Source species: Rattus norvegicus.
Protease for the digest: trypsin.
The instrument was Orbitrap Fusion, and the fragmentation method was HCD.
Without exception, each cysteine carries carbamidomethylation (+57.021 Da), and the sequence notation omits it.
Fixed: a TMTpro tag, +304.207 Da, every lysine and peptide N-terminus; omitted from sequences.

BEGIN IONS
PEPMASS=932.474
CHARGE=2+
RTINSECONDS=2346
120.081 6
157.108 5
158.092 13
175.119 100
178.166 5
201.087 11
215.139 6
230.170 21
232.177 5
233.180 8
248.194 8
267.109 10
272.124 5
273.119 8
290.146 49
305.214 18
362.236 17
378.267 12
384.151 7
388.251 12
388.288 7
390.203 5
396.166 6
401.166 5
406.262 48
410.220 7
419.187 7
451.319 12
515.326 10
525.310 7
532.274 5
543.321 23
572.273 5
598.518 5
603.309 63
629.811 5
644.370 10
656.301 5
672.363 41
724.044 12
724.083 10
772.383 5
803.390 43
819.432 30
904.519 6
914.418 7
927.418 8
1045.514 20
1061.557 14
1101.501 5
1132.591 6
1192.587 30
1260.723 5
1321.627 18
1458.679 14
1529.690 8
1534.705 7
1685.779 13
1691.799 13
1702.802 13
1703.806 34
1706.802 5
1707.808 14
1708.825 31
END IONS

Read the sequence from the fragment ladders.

Given a precursor m/z of 932.474 and a charge of 2+, the neutral mass equals 1862.933 Da.

y ladder as read from the C-terminus, with water plus a proton (19.018) as the base:
y1 175.119: +156.101 = R
y2 290.146: +115.027 = D
y3 419.187: +129.041 = E
y4 532.274: +113.087 = L/I
y5 603.309: +71.035 = A
y7 803.390: +200.081 = possibly A + E (order not shown)
y9 1045.514: +242.124 = possibly E + L/I (order not shown)
y10 1192.587: +147.073 = F
y11 1321.627: +129.040 = E
y12 1458.679: +137.052 = H
From the last y ion to the intact peptide (MH+): 405.26 = T with the terminal +304.21

Here is the b series, read from the N-terminus and starting from a proton (1.007):
b1 406.262: +405.255 = T with the terminal +304.21
b2 543.321: +137.059 = H
b3 672.363: +129.042 = E
b4 819.432: +147.069 = F
b6 1061.557: +242.125 = possibly E + L/I (order not shown)
b7 1132.591: +71.034 = A

From b 1132.591, y 603.309 and the neutral mass: 129.05 = E

Partial sequence: THEF(242.125 Da)AEALEDR. Any L could be I.

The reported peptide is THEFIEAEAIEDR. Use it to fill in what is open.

The gap of 242.125 is IE, calculated 242.127.
Total: 1862.933 Da calculated, 1862.933 Da from the precursor.

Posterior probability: 99%
Explained peaks:
y1: 175.119
y2: 290.146
y3: 419.187
y4: 532.274
y5: 603.309
y7: 803.390
y9: 1045.514
y10: 1192.587
y11: 1321.627
y12: 1458.679
b1: 406.262
b2: 543.321
b3: 672.363
b4: 819.432
b6: 1061.557
b7: 1132.591
y1-H2O: 157.108
y1-NH3: 158.092
y2-NH3: 273.119
y8-H2O: 914.418
b2-H2O: 525.310
a1: 378.267
a2: 515.326
a3: 644.370
int(EA): 201.087
int(HE): 267.109
int(AEA): 272.124
int(EFI): 390.203
int(EAEA): 401.166
immonium F: 120.081
intact tag: 305.214